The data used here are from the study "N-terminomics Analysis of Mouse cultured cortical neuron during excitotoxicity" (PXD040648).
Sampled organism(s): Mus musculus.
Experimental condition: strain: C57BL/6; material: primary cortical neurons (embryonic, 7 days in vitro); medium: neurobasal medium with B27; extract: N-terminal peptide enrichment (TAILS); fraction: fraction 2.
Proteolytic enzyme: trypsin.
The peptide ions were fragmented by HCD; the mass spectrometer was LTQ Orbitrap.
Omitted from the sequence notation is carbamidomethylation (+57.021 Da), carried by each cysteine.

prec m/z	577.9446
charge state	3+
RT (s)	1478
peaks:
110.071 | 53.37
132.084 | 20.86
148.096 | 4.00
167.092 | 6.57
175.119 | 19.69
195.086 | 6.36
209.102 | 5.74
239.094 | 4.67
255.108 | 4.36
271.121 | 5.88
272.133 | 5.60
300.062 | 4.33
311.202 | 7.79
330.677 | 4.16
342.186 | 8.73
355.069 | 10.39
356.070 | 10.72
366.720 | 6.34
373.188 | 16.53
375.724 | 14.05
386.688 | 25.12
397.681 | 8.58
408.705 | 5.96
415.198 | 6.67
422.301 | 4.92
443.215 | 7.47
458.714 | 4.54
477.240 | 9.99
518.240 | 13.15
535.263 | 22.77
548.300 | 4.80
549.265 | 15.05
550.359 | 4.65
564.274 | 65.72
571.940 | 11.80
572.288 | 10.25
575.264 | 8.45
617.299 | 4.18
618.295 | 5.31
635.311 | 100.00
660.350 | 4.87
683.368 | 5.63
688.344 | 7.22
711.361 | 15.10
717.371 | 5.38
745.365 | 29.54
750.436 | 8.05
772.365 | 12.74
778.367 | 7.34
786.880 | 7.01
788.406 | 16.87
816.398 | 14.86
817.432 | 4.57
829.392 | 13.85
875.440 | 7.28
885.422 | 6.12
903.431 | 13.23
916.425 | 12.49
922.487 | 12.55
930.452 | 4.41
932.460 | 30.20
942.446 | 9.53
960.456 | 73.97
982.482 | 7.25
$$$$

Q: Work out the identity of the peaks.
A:
m/z 110.071: immonium H
m/z 132.084: a1
m/z 167.092: int. GH-CO
m/z 175.119: y1
m/z 195.086: int. GH
m/z 209.102: int. HA
m/z 272.133: y2-NH3
m/z 373.188: b7^2
m/z 386.688: y7^2
m/z 408.705: b8^2
m/z 415.198: y8^2
m/z 443.215: b9-H2O^2
m/z 458.714: y9^2
m/z 477.240: y4
m/z 518.240: b4
m/z 549.265: b11^2
m/z 564.274: y5
m/z 571.940: p-H2O^3
m/z 575.264: b5
m/z 617.299: y6-H2O
m/z 635.311: y6
m/z 660.350: a6
m/z 688.344: b6
m/z 717.371: a7
m/z 745.365: b7
m/z 772.365: y7
m/z 778.367: y16-NH3^2
m/z 786.880: y16^2
m/z 788.406: a8
m/z 816.398: b8
m/z 829.392: y8
m/z 875.440: a9
m/z 885.422: b9-H2O
m/z 903.431: b9
m/z 916.425: y9
m/z 932.460: a10
m/z 942.446: b10-H2O
m/z 960.456: b10

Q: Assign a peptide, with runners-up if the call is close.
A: {"[Dimethyl]-MRSDGLGASGHASSTNR": 0.90}

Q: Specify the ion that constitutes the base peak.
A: For m/z 635.311, the assignment is y6: the last 6 residues (ASSTNR), charge 1+.

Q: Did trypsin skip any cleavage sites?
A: n = 1; after R2.

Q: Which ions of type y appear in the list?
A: y1, y4, y5, y6, y7, y8, y9 and y16.

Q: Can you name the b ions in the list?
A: b4, b5, b6, b7, b8, b9, b10 and b11.